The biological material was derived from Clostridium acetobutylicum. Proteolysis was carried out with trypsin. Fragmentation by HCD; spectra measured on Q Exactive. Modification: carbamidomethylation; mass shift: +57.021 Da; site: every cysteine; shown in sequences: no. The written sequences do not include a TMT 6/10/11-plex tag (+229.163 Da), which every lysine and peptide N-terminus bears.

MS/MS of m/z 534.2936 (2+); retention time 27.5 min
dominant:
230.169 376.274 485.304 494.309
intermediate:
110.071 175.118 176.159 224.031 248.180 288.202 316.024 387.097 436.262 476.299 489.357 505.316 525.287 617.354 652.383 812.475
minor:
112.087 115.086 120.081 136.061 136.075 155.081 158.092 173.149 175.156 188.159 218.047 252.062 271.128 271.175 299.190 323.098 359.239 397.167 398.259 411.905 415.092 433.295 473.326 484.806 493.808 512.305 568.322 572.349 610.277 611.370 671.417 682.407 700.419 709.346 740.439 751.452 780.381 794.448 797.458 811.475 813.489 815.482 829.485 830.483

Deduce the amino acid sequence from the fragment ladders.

The precursor sits at m/z 534.2936 with charge 2+, so the neutral mass is 1066.573 Da.

The y ladder begins at 19.018 (water plus a proton) and is read from the C-terminus:
y1 175.118: +156.100 = R
y2 288.202: +113.084 = L/I
y3 359.239: +71.037 = A
y5 572.349: +213.110 = maybe G + R, or N + V; order not shown
y6 671.417: +99.068 = V
What is left from the last y ion to MH+: 396.16 = S(+79.97) with the terminal +229.16

We read the b series from the N-terminus, starting from a proton (1.007):
b1 397.167: +396.160 = S(+79.97) with the terminal +229.16
b3 610.277: +213.110 = maybe G + R, or N + V; order not shown
b4 709.346: +99.069 = V
b5 780.381: +71.035 = A
From the last b ion up to MH+ less water: 269.19 = maybe L/I + R; order not shown

Across the two ladders, b 610.277 to the complement of y 572.349: 114.04 = N

Assigned peptide S[Phospho]VNVALR, theoretical mass 1066.574 Da. The mass differences alone cannot distinguish L from I.

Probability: 99%
Ions assigned: y1 = 175.118, y2 = 288.202, y3 = 359.239, y5 = 572.349, y6 = 671.417, b1 = 397.167, b3 = 610.277, b4 = 709.346, b5 = 780.381, y1-NH3 = 158.092, y2-NH3 = 271.175, b2-H3PO4 = 398.259, b3-H3PO4 = 512.305, b4-H3PO4 = 611.370, b5-H3PO4 = 682.407, parent-H3PO4^2 = 485.304, parent-H2O^2 = 525.287, Imm-R-NH3 = 112.087, tag ion = 230.169